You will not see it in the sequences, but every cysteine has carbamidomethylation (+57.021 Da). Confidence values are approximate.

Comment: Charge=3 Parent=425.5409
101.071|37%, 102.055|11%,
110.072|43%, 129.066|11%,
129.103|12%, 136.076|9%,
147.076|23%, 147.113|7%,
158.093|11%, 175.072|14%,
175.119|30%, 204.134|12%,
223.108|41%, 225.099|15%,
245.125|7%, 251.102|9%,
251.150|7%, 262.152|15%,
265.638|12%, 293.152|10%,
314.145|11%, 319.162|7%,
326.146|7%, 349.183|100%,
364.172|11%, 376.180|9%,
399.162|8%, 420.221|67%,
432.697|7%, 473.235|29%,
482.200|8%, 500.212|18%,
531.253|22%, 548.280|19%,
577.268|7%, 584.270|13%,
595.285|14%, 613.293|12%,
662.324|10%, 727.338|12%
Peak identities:
* 175.119 = y1 +R
* 262.152 = y2 +S
* 349.183 = y3 +S
* 420.221 = y4 +A
* 548.280 = y5 +Q
* 662.324 = y6 +N
* 175.072 = b2 +SS
* 399.162 = b4 +SH
* 500.212 = b5 +T
* 613.293 = b6 +L
* 727.338 = b7 +N
* 364.172 = b7++
* 158.093 = y1-NH3
* 245.125 = y2-NH3
* 531.253 = y5-NH3
* 265.638 = y5-H2O++
* 482.200 = b5-H2O
* 595.285 = b6-H2O
* 147.076 = a2
* 225.099 = int. SH
* 314.145 = int. NQA
* 326.146 = int. SHT
* 101.071 = imm Q
* 110.072 = imm H
Peptide: SSSHTLNQASSR (99%)
Modifications: none | Chemical formula: C49H83N19O21 | Calculated mass: 1273.6011 Da | Precursor mass error: -0.2 ppm | Intensity explained: 72% | Cleavages seen: 9 of 11 | Source protein: Kinesin-like protein KIF12 (Kif12, Q9D2Z8) | Position in protein: 217-228 | Taxon: Mus musculus | Precursor neutral mass: 1273.601 Da | Order not shown by the fragments: S3-H4

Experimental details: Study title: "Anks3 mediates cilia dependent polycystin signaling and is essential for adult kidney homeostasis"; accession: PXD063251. The sample originates from Mus musculus. The sample: strain: Pkd1 flox/flox; Pax8rtTA; TetOCre; material: primary kidney cell culture; extract: anti-Anks3 immunoprecipitate, 75 kDa gel band. The protease used was trypsin. MS/MS acquired on Q Exactive Plus.